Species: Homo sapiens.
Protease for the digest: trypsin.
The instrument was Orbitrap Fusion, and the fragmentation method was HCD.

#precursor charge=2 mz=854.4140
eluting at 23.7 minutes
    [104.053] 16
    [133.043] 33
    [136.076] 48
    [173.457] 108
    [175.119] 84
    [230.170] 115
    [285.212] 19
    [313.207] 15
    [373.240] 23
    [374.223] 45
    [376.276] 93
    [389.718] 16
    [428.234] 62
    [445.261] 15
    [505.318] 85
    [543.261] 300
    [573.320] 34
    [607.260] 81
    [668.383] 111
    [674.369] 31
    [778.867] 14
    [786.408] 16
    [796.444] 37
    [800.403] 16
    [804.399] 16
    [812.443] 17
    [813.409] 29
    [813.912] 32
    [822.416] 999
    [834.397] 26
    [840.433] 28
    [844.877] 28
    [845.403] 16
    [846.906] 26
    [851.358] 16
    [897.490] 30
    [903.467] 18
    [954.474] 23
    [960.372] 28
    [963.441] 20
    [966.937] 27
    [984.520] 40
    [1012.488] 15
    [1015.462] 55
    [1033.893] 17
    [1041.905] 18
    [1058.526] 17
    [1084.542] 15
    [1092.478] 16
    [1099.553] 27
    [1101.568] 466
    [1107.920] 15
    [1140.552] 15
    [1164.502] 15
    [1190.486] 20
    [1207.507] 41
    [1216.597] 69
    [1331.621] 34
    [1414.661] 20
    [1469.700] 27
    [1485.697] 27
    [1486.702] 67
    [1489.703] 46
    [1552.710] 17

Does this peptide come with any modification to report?
Yes (a TMT 6/10/11-plex tag on the N-terminus and oxidation on M1).

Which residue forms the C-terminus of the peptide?
R, that is, arginine.

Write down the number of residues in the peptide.
Length: 12 residues.

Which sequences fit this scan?
(tmt)-M(ox)DDPTVNWSIER
Match probability: 99%

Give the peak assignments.
104.053 (imm M) | 175.119 (y1) | 230.170 (whole tag) | 428.234 (b2-CH4SO) | 543.261 (b3-CH4SO) | 607.260 (b3) | 804.399 (y6) | 822.416 (p-CH4SO^2) | 840.433 (b6-CH4SO) | 845.403 (p-H2O^2) | 903.467 (y7) | 954.474 (b7-CH4SO) | 1084.542 (y9-NH3) | 1101.568 (y9) | 1140.552 (b8-CH4SO) | 1216.597 (y10) | 1331.621 (y11)